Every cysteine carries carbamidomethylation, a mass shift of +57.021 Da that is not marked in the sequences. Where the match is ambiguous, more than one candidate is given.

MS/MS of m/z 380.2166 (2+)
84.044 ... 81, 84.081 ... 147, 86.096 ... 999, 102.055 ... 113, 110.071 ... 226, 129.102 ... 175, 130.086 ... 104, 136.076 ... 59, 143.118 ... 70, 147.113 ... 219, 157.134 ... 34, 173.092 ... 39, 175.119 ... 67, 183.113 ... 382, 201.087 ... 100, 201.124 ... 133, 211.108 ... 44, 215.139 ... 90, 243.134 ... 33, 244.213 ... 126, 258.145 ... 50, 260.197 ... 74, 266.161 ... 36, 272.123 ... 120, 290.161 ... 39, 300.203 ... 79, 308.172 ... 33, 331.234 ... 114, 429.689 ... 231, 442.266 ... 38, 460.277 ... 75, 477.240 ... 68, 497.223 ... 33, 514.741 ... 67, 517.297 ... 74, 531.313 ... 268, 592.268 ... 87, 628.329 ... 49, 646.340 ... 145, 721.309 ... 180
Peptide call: EVAEAIK
Probability correct: 99%
Modifications: none | Calculated mass: 758.4174 Da | Mass error: +1.6 ppm | Share of listed intensity explained: 56% | Bonds covered: 5 of 6 | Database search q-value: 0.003 | Protein: Small ribosomal subunit protein uS5 (EHI_020280, C4M7U0) | Organism: Entamoeba histolytica | Precursor neutral mass: 758.419 Da
Assignments:
84.044 ... 81 [immonium E-H2O], 84.081 ... 147 [immonium K-NH3], 86.096 ... 999 [immonium L/I], 102.055 ... 113 [a1], 110.071 ... 226 [n/a], 129.102 ... 175 [y1-H2O], 130.086 ... 104 [y1-NH3], 136.076 ... 59 [n/a], 143.118 ... 70 [n/a], 147.113 ... 219 [y1], 157.134 ... 34 [n/a], 173.092 ... 39 [int. AE-CO], 175.119 ... 67 [n/a], 183.113 ... 382 [n/a], 201.087 ... 100 [int. AE], 201.124 ... 133 [a2], 211.108 ... 44 [b2-H2O], 215.139 ... 90 [n/a], 243.134 ... 33 [n/a], 244.213 ... 126 [n/a], 258.145 ... 50 [n/a], 260.197 ... 74 [y2], 266.161 ... 36 [y5++], 272.123 ... 120 [int. AEA], 290.161 ... 39 [n/a], 300.203 ... 79 [n/a], 308.172 ... 33 [n/a], 331.234 ... 114 [y3], 429.689 ... 231 [n/a], 442.266 ... 38 [y4-H2O], 460.277 ... 75 [y4], 477.240 ... 68 [n/a], 497.223 ... 33 [n/a], 514.741 ... 67 [n/a], 517.297 ... 74 [n/a], 531.313 ... 268 [y5], 592.268 ... 87 [n/a], 628.329 ... 49 [n/a], 646.340 ... 145 [n/a], 721.309 ... 180 [n/a]

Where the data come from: Sample origin: Entamoeba histolytica HM-1:IMSS. Recorded for this sample: strain: HM-1:IMSS; material: trophozoites; genotype: empty vector (pEhEx-HA mock); treatment: DSP crosslinking; medium: BIS medium; extract: anti-HA co-immunoprecipitation eluate. Proteins were subjected to digestion with trypsin. Note that the instrument was Orbitrap Fusion Lumos.